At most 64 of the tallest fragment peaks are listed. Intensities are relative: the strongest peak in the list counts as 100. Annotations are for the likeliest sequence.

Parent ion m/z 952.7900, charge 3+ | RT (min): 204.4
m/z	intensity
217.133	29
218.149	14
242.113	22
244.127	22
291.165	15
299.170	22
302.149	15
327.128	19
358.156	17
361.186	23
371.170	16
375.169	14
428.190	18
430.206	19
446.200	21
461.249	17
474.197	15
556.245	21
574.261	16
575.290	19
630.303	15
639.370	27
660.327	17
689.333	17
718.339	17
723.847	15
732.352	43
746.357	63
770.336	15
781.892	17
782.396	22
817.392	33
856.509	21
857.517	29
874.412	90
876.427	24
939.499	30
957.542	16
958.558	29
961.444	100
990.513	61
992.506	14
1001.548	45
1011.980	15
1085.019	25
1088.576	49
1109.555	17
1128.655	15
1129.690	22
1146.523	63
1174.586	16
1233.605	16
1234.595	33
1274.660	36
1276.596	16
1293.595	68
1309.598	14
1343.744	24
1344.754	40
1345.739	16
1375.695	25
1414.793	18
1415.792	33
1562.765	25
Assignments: y4 (461.25); y5 +N (575.29); y6 +N (689.33); y7 +G (746.36); y8 +A (817.39); y9 +G (874.41); y10 +S (961.44); y12 +GQ (1146.52); y13 +F (1293.60); y20^2 (1085.02); b3 +SGP (242.11); b5 +FG (446.20); b6 +Q (574.26); b9 +IFR (990.51); b13^2 (732.35); b14 +V (1562.77); b14^2 (781.89); b4-H2O (371.17); b5-H2O (428.19); b6-H2O (556.25); b13-NH3^2 (723.85); internal GQI (299.17); internal GPF (302.15); internal PDN (327.13); internal NFV (361.19); internal PFGQ (430.21); internal PDNF (474.20); b14^2 isotope (782.40)
Assignment: SGPFGQIFRPDNFVFGQSGAGNNWAKG with an M+1 precursor (0.90)
Mods: none
Observed mass: 2855.348 Da (M+1 peak)
Order not shown by the fragments: S1-P3, F4-G5, F8-R9, P10-F13, G16-Q17, W24-G27

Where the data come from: Organism: Homo sapiens. Sample details: material: glioblastoma cell line cells. Acquired with HCD fragmentation.